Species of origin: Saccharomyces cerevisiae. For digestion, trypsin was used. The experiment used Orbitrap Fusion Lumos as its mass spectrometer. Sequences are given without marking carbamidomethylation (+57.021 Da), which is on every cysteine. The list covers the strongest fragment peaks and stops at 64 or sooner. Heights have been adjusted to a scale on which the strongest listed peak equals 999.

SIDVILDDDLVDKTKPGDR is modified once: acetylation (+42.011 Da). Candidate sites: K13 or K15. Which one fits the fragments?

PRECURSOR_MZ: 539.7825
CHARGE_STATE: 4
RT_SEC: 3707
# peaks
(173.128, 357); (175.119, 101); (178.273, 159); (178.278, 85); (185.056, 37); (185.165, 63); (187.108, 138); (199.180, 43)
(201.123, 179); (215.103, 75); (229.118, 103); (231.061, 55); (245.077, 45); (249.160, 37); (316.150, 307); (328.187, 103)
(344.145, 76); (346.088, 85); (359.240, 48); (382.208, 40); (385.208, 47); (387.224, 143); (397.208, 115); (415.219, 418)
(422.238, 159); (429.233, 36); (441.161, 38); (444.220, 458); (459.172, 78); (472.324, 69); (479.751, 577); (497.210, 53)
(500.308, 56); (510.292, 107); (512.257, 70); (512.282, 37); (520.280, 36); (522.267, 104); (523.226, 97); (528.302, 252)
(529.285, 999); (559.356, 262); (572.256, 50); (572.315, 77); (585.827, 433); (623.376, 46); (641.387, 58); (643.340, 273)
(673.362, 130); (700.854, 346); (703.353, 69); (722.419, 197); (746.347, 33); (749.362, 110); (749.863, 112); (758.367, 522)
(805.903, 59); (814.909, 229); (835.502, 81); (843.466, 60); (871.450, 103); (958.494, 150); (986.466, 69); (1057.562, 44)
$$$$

Judged by y5 at 572.315 and y6 at 673.362, the fit is to K13 and not to K15. site: K13 | peptide: SIDVILDDDLVDK[Acetyl]TKPGDR.

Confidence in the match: 0.90
Annotation:
mz,ion
529.285,y9++
479.751,y8++
758.367,y13++
444.220,y4
585.827,y10++
415.219,b4
173.128,a2
700.854,y12++
316.150,b3
643.340,y11++
528.302,b5
814.909,y14++
201.123,b2
422.238,y7++
958.494,y8
387.224,a4
187.108,internal DV-CO
673.362,y6
397.208,b4-H2O
749.863,y13-H2O++ M+1
749.362,y13-H2O++
510.292,b5-H2O
328.187,internal IDV
229.118,internal ID
175.119,y1
346.088,internal DDD
459.172,internal LDDD
572.315,y5
344.145,internal LDD
215.103,internal DV
986.466,b9
843.466,y7
805.903,y14-H2O++
641.387,b6
500.308,a5
231.061,internal DD
385.208,internal VDK[Acetyl]
623.376,b6-H2O
1057.562,y9
520.280,y9-H2O++
429.233,y11+++